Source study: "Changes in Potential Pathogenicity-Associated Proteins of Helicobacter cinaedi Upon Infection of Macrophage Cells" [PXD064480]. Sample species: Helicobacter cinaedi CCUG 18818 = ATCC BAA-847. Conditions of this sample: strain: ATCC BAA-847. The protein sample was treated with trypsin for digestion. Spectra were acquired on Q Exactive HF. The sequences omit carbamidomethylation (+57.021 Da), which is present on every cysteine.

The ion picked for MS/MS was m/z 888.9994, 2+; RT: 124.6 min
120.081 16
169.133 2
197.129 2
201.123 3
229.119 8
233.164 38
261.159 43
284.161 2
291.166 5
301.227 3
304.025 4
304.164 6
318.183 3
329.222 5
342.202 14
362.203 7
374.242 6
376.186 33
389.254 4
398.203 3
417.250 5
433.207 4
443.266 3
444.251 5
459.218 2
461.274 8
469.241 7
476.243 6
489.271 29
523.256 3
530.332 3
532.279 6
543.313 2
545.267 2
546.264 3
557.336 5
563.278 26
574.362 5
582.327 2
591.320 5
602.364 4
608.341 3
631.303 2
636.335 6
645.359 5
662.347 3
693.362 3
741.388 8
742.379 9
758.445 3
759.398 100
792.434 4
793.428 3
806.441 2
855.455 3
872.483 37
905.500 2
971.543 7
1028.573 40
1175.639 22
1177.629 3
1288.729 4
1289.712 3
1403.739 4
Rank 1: IFLDLFGVIPVSNAGSK - 99%
Monoisotopic mass: 1775.9822 Da
Precursor mass error: +1.2 ppm
Bonds covered: 13 of 16
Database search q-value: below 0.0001
Residues whose order the peaks leave open: I1-F2, G15-K17
Annotated peaks:
m/z 759.398: y8
m/z 261.159: b2
m/z 1028.573: y11
m/z 233.164: a2
m/z 872.483: y9
m/z 376.186: int FLD
m/z 489.271: b4
m/z 563.278: y6
m/z 1175.639: y12
m/z 120.081: Imm-F
m/z 342.202: int LDL
m/z 742.379: y8-NH3
m/z 741.388: y8-H2O
m/z 461.274: a4
m/z 229.119: int LD
m/z 469.241: int PVSNA
m/z 971.543: y10
m/z 362.203: y4
m/z 476.243: y5
m/z 304.164: int FGV
m/z 374.242: b3
m/z 417.250: int LFGV
m/z 291.166: y3
m/z 1403.739: y14
m/z 433.207: int DLFG
m/z 1288.729: y13
m/z 662.347: y7
m/z 318.183: int LFG
m/z 398.203: int PVSN
m/z 201.123: int LD-CO
m/z 855.455: y9-NH3
m/z 169.133: int PV-CO
m/z 545.267: y6-H2O
m/z 284.161: int PVS
m/z 459.218: y5-NH3
m/z 197.129: int PV
m/z 806.441: b7